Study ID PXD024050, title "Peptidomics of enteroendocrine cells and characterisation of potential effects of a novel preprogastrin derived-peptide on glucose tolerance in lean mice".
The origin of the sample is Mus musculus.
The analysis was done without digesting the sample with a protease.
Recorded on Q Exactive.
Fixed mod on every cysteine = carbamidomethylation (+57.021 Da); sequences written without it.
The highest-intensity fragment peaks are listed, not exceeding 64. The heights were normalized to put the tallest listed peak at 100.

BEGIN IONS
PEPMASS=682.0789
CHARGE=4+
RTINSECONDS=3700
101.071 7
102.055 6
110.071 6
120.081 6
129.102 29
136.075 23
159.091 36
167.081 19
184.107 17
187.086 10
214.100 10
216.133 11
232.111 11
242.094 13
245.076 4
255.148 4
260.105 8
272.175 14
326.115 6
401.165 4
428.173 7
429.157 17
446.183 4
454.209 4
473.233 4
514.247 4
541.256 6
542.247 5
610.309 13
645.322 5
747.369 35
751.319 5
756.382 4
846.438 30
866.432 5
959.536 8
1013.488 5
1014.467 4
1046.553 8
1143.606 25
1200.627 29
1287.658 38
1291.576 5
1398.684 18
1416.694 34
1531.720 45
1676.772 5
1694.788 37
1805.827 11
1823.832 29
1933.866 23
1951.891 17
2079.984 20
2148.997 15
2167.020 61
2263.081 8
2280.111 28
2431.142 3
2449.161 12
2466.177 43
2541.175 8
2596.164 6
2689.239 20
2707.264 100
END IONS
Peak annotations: y2 326.115, y3 454.209, y4 610.309, y5 747.369, y6 846.438, y8 1046.553, y9 1143.606, y10 1200.627, y11 1287.658, y12 1416.694, y13 1531.720, y14 1694.788, y15 1823.832, y16 1951.891, y17 2079.984, y18 2167.020, y19 2280.111, y20 2466.177, b2 260.105, b3 446.183, y12-H2O 1398.684, y14-H2O 1676.772, y15-H2O 1805.827, y16-H2O 1933.866, y18-H2O 2148.997, y19-NH3 2263.081, y20-NH3 2449.161, b2-H2O 242.094, b3-H2O 428.173, b3-NH3 429.157, b4-H2O 541.256, b4-NH3 542.247, b6-H2O 756.382, b8-H2O 1013.488, b8-NH3 1014.467, b10-H2O 1291.576, a1 101.071, a2 232.111, int(SK) 216.133, int(DE) 245.076, int(SKQE) 473.233, immonium E 102.055, immonium H 110.071, immonium F 120.081, immonium Y 136.075, immonium W 159.091
Ranked matches:
1. QMWISKQEYDESGPSIVHRKCF	99%
Calculated mass: 2724.2788 Da